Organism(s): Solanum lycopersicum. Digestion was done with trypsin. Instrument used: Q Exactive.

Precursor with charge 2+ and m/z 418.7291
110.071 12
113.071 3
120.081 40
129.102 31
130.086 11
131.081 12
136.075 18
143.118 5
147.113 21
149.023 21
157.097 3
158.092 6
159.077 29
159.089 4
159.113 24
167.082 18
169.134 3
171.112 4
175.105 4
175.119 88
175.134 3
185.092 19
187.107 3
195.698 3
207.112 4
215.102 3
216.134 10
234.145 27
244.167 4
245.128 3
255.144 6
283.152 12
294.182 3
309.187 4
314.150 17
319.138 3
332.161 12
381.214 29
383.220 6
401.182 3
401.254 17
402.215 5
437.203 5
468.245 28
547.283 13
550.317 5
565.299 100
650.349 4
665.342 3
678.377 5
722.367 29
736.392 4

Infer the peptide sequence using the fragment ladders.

The neutral mass of the precursor (m/z 418.7291, 2+) is 835.444 Da.

y fragments, read from the C-terminus, starting with one water and one proton (19.018):
y1 147.113: +128.095 = K
y2 234.145: +87.032 = S
y3 381.214: +147.069 = F
y4 468.245: +87.031 = S
y5 565.299: +97.054 = P
y6 678.377: +113.078 = L/I
Subtracting the last y ion from MH+: 158.07 = a gap (could be A + S, or G + T, in either order)

These steps get as far as <gap 158.07>LPSFSK, leaving the gaps open. Read L as L or I.

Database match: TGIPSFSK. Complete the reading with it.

- TG: calculated 158.069, observed 158.07
Peptide mass: 835.444 Da (calculated).

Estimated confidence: 99%
Fragment assignments:
mz,ion
120.08,imm. F
129.10,y1-H2O
130.09,y1-NH3
131.08,a2
143.12,int(GI-CO)
147.11,y1
157.10,int(PS-CO)
159.08,b2
167.08,int(PS-H2O)
171.11,int(GI)
185.09,int(PS)
216.13,y2-H2O
234.15,y2
244.17,a3
283.15,y5²⁺
314.15,int(PSF-H2O)
332.16,int(PSF)
381.21,y3
468.25,y4
547.28,y5-H2O
565.30,y5
678.38,y6